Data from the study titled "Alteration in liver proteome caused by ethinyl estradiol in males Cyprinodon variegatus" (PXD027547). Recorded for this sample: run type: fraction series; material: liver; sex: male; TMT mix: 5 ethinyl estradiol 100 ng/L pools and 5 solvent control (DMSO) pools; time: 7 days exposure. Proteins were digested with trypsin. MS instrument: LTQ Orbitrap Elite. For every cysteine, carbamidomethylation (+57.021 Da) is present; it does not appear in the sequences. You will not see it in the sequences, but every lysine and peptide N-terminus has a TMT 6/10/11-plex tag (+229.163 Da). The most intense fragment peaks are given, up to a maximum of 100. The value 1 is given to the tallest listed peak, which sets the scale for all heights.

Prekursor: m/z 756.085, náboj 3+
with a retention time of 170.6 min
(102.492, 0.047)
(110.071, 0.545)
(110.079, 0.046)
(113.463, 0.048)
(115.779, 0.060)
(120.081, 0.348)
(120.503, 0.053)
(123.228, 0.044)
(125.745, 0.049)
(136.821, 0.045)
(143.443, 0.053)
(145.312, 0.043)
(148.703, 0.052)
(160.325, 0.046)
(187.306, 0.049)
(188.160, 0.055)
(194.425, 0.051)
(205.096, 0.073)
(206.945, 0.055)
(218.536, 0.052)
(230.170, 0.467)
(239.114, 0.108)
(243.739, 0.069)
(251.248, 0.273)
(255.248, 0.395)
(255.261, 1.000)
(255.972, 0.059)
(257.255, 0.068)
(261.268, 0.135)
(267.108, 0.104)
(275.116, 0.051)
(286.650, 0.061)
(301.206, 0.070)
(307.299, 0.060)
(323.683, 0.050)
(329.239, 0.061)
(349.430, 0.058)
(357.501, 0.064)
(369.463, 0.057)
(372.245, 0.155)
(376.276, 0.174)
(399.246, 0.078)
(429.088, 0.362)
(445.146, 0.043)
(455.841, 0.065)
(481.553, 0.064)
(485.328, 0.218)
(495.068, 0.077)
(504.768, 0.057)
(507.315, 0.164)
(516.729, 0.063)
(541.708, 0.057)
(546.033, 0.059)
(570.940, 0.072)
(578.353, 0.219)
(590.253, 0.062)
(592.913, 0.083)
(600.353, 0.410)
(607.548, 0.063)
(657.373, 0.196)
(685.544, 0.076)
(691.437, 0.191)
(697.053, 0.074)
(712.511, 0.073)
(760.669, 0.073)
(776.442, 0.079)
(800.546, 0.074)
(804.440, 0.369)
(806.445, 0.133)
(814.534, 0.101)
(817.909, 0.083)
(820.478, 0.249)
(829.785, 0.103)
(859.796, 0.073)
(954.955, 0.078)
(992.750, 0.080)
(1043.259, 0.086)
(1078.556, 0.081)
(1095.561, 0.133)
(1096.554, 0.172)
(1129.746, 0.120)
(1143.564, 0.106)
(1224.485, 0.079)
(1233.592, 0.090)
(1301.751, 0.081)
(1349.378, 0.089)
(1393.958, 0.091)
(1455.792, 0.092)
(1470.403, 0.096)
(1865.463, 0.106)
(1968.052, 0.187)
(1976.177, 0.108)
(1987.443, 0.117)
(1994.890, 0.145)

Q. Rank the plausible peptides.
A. AALN[+0.9840]GFFGSLTHELAMK
Confidence in the match: 99%
Alternative assignments: none

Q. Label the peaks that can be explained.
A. imm. H at 110.071 | cleaved tag at 230.170 | b4 at 600.353 | b6 at 804.440 | imm. F at 120.081 | y5 at 820.478 | y3 at 578.353 | b3 at 485.328 | b5 at 657.373 | y4 at 691.437 | y1 at 376.276 | y2 at 507.315 | b2 at 372.245 | b9 at 1095.561 | b1 at 301.206

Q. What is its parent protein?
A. Hydroxysteroid (11-beta) dehydrogenase 1-like a (A0A3Q2EB19), residues 187 to 203.

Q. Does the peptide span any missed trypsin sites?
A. None.